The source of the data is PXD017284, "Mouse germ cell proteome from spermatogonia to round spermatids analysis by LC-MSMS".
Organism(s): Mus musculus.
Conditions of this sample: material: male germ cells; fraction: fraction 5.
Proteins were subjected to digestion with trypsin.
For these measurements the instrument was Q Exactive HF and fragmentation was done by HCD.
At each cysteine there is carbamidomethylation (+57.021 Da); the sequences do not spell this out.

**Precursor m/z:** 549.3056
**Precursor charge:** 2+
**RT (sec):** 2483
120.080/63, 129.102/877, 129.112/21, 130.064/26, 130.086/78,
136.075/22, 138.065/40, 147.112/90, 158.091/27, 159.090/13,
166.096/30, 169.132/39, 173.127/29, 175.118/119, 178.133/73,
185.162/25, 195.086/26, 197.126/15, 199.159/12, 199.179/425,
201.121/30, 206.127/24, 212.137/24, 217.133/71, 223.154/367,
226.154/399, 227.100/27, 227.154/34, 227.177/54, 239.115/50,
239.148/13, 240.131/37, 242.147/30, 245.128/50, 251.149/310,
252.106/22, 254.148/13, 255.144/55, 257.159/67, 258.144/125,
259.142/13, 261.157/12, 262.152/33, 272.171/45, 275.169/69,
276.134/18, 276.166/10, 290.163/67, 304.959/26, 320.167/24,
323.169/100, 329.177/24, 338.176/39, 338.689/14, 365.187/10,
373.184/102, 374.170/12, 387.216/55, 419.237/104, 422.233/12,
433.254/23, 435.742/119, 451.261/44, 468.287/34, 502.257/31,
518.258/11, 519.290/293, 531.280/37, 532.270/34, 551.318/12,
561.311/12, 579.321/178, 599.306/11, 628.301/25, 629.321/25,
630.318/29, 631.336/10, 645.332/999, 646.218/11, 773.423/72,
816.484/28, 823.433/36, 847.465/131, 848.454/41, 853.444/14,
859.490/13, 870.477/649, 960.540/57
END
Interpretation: HLSLQPFQK (confidence 0.99)
Molecular formula: C51H80N14O13
Calculated monoisotopic mass: 1096.6029 Da
Cleavages seen: 8 of 8
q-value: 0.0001
From protein: Ras-responsive element-binding protein 1 (Rreb1, Q3UH06)
Protein positions: 434-442
Taxon: Mus musculus
Neutral mass: 1096.597 Da
Peak identities: 120.080 (immonium F), 129.102 (y1-H2O+), 130.086 (y1-NH3+), 147.112 (y1+), 217.133 (b4-H2O++), 223.154 (a2+), 251.149 (b2+), 257.159 (y2-H2O+), 258.144 (y2-NH3+), 275.169 (y2+), 290.163 (b5++), 320.167 (b3-H2O+), 329.177 (internal SLQ), 338.176 (b3+), 338.689 (b6++), 373.184 (internal QPF), 422.233 (y3+), 433.254 (b4-H2O+), 451.261 (b4+), 502.257 (y4-NH3+), 519.290 (y4+), 561.311 (b5-H2O+), 579.321 (b5+), 630.318 (y5-NH3+), 823.433 (b7+), 847.465 (y7+), 960.540 (y8+)
Probably co-isolated: IIPKPEFPR [z=2] - 175.118 (y1+), 272.171 (y2+), 419.237 (y3+), 645.332 (y5+), 773.423 (y6+), 870.477 (y7+)